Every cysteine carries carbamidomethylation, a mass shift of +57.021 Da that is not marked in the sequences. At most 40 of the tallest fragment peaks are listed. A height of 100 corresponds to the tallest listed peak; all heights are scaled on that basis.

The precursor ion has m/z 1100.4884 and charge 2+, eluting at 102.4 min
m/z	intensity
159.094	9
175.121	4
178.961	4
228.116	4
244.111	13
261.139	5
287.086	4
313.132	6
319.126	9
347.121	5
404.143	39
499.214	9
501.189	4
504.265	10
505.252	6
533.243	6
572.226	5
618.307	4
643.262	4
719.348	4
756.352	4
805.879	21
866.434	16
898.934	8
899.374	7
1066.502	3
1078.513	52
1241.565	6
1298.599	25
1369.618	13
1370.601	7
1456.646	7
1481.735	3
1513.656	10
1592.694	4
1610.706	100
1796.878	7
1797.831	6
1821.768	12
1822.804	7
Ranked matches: {"GWCWPGSAGYPDFTNPTMR": "99%"}
Modifications: only the fixed ones
Monoisotopic mass: 2198.9302 Da
Mass error: +14.5 ppm
Intensity explained: 75%
Bonds covered: 14 of 18
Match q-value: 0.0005
Residues the ladder does not order: G1-W2, P11-D12, P16-M18
Identified fragments: y15 1610.706, y9 1078.513, b3 404.143, y11 1298.599, y15(2+) 805.879, y7 866.434, y12 1369.618, b2 244.111, y4 504.265, y14 1513.656, imm W 159.094, int(WC-CO) 319.126, y13 1456.646, int(PGSAGY) 533.243, y10 1241.565, int(WC) 347.121, y1 175.121, y15-H2O 1592.694, y6 719.348, y5 618.307

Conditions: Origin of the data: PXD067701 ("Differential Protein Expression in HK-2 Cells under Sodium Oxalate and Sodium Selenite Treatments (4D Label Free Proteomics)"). Source organism: Homo sapiens. Experimental condition: strain: HK-2; material: cells. Proteolysis: trypsin. Instrument = Q Exactive; fragmentation = HCD.